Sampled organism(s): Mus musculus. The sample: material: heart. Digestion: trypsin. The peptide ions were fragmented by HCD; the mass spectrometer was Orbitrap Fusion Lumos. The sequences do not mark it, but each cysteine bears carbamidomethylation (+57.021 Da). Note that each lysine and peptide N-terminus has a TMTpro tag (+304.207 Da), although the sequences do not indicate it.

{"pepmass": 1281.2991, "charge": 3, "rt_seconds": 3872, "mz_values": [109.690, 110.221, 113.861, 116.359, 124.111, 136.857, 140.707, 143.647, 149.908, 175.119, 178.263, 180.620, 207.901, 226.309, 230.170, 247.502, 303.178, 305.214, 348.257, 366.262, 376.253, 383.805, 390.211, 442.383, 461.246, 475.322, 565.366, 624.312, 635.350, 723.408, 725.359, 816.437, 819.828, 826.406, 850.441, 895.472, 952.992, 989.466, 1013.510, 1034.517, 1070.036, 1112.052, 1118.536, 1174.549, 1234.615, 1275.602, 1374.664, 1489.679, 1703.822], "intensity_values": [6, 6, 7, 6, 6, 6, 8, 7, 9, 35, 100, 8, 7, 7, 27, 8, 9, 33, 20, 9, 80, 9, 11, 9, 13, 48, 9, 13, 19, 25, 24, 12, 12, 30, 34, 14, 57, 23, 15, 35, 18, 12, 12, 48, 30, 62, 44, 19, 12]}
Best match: AVCTNYKGEASDYATLDVTGGAYTTYASQR [0.99]
Modifications: only the fixed ones | Elemental formula: C154[13C]14H259N39[15N]4O57S | Theoretical neutral mass: 3840.8762 Da | Precursor mass error: -0.2 ppm | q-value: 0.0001 | Measured neutral mass: 3840.875 Da
Peak annotations: 376.253 (b1); 1275.602 (y12); 952.992 (b12++); 1174.549 (y11); 475.322 (b2); 1374.664 (y13); 175.119 (y1); 1034.517 (b13++); 850.441 (b5); 305.214 (intact tag); 1234.615 (b17++); 826.406 (y7); 723.408 (b7++); 725.359 (y6); 989.466 (y8); 348.257 (a1); 635.350 (b3); 1489.679 (y14); 1070.036 (b14++); 1013.510 (b6); 895.472 (b11++); 624.312 (y5); 461.246 (y4); 816.437 (b9++); 1112.052 (b15-NH3++); 1703.822 (y16); 390.211 (y3); 303.178 (y2)